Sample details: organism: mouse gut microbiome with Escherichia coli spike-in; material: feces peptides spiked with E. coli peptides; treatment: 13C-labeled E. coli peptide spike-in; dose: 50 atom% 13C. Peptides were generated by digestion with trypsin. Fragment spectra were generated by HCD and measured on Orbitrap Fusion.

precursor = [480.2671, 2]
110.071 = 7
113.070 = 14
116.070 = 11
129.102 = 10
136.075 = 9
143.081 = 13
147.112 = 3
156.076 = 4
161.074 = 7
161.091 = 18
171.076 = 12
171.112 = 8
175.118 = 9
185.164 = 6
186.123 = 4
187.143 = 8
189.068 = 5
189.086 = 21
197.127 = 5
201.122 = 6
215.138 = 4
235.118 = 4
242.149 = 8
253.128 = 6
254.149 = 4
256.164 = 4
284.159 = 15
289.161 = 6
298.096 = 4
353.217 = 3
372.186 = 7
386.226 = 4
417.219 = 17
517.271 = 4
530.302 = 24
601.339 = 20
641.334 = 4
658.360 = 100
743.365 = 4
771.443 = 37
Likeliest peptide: TSLQLQNR
Posterior probability: 99%
Other candidates: none
Mods: none
Elemental formula: C39H70N14O14
Precursor mass error: +0.1 ppm
Backbone bonds with an ion: 6 of 7
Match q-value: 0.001
Measured neutral mass: 958.520 Da
Stretches of unproven order: T1-S2
Identified fragments:
110.071 = 7 ?
113.070 = 14 ?
116.070 = 11 ?
129.102 = 10 ?
136.075 = 9 ?
143.081 = 13 ?
147.112 = 3 ?
156.076 = 4 ?
161.074 = 7 ?
161.091 = 18 a2
171.076 = 12 b2-H2O
171.112 = 8 ?
175.118 = 9 y1
185.164 = 6 ?
186.123 = 4 ?
187.143 = 8 ?
189.068 = 5 ?
189.086 = 21 b2
197.127 = 5 ?
201.122 = 6 SL internal
215.138 = 4 ?
235.118 = 4 ?
242.149 = 8 LQ internal
253.128 = 6 ?
254.149 = 4 ?
256.164 = 4 ?
284.159 = 15 b3-H2O
289.161 = 6 y2
298.096 = 4 ?
353.217 = 3 ?
372.186 = 7 ?
386.226 = 4 y6++
417.219 = 17 y3
517.271 = 4 ?
530.302 = 24 y4
601.339 = 20 ?
641.334 = 4 y5-NH3
658.360 = 100 y5
743.365 = 4 ?
771.443 = 37 y6